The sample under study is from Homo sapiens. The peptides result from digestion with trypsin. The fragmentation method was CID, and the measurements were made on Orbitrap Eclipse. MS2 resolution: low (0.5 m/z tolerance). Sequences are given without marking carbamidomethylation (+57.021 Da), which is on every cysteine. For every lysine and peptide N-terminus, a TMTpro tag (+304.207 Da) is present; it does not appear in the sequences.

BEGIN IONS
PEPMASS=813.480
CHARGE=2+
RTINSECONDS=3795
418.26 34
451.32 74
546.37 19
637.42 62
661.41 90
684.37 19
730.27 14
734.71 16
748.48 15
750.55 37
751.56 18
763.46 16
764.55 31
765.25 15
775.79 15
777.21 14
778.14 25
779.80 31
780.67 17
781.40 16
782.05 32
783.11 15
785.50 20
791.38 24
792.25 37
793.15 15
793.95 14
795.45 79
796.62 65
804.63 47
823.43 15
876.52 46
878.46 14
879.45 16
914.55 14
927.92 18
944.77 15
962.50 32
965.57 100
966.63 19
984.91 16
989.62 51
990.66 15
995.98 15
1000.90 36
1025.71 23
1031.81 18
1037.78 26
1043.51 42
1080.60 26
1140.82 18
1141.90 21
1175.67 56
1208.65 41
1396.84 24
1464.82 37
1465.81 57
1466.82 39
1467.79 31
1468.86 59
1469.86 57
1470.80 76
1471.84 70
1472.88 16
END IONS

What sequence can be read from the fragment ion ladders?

With m/z 813.480 and charge 2+, the precursor has a neutral mass of 1624.945 Da.

y ladder from the C-terminus, baseline water + proton = 19.018:
y1 451.32: +432.30 = K(+304.21)
y2 637.42: +186.10 = W
y3 750.55: +113.13 = L/I
y4 878.46: +127.91 = Q
y5 965.57: +87.11 = S
y6 1080.60: +115.03 = D
y7 1208.65: +128.05 = Q
The last y ion falls 417.30 short of MH+, which corresponds to L/I with the terminal +304.21

b series read N-terminus first; origin at a proton (1.007):
b1 418.26: +417.25 = L/I with the terminal +304.21
b2 546.37: +128.11 = Q
b3 661.41: +115.04 = D
b4 748.48: +87.07 = S
b5 876.52: +128.04 = Q
b6 989.62: +113.10 = L/I
b7 1175.67: +186.05 = W
What remains between the final b ion and the whole peptide (MH+, less water)? 432.27 = K(+304.21)

Peptide: LQDSQLWK | calculated mass: 1624.943 Da. These steps cannot tell L from I.

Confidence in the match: confident, 99%
Annotation: 451.32 is y1 | 637.42 is y2 | 750.55 is y3 | 878.46 is y4 | 965.57 is y5 | 1080.60 is y6 | 1208.65 is y7 | 418.26 is b1 | 546.37 is b2 | 661.41 is b3 | 748.48 is b4 | 876.52 is b5 | 989.62 is b6 | 1175.67 is b7 | 804.63 is prec-H2O++ | 751.56 is y3 iso1 | 966.63 is y5 iso1 | 990.66 is b6 iso1